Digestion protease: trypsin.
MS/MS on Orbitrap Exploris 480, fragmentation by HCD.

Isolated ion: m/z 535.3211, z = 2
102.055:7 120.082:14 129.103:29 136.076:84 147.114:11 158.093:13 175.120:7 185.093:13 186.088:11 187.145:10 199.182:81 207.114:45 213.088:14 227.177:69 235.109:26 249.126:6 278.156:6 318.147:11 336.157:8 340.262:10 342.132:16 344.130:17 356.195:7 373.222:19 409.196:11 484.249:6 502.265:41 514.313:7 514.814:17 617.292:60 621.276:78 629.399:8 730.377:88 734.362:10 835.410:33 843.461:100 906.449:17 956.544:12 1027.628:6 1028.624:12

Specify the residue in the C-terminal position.
Arginine, written R.

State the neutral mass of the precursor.
Neutral mass = 2 × (m/z − 1.00728) = 1068.628 Da.

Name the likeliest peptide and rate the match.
{"LLILDEPTR": "confident, 99%"}

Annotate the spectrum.
102.055  Imm-E
158.093  y1-NH3
175.120  y1
199.182  a2
227.177  b2
340.262  b3
342.132  internal DEP
356.195  y3-NH3
373.222  y3
502.265  y4
617.292  y5
730.377  y6
843.461  y7
956.544  y8
Apparently also in the isolation window: YATLPDMMK, charge 2, m/z 535.26; its peaks: y1 147.114, b2 235.109, y2 278.156, b3 336.157, y3 409.196, y5 621.276, y6 734.362, y7 835.410, y8 906.449